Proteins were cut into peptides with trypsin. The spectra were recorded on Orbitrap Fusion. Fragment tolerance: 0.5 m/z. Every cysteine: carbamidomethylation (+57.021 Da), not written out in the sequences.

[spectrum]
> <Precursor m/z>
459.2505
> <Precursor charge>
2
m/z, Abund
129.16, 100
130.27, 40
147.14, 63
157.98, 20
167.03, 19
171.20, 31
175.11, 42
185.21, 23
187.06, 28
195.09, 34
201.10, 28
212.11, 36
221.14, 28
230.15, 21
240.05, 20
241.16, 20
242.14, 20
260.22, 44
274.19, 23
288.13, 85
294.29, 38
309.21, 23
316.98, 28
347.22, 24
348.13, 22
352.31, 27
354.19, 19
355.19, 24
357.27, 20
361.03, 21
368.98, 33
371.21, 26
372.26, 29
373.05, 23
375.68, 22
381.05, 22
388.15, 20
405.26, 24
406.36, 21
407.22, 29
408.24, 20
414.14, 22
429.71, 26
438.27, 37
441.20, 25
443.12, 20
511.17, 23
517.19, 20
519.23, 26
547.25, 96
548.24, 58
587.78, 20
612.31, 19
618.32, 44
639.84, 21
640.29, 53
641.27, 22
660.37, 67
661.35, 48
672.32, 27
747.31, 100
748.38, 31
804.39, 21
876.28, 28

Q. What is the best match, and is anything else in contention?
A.
1. QELSAEIK [0.99]

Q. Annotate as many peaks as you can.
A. 129.16: y1-H2O | 147.14: y1 | 230.15: a2 | 240.05: b2-H2O | 241.16: b2-NH3 | 242.14: y2-H2O | 260.22: y2 | 274.19: y5(2+) | 354.19: b3-NH3 | 371.21: b3 | 372.26: y3-NH3 | 441.20: b4-NH3 | 511.17: b5-H2O | 547.25: y5 | 640.29: b6-H2O | 660.37: y6

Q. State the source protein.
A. Cyanobacterial aminoacyl-tRNA synthetase CAAD domain-containing protein (Tery_4894, Q10VA5), residues 119 to 126.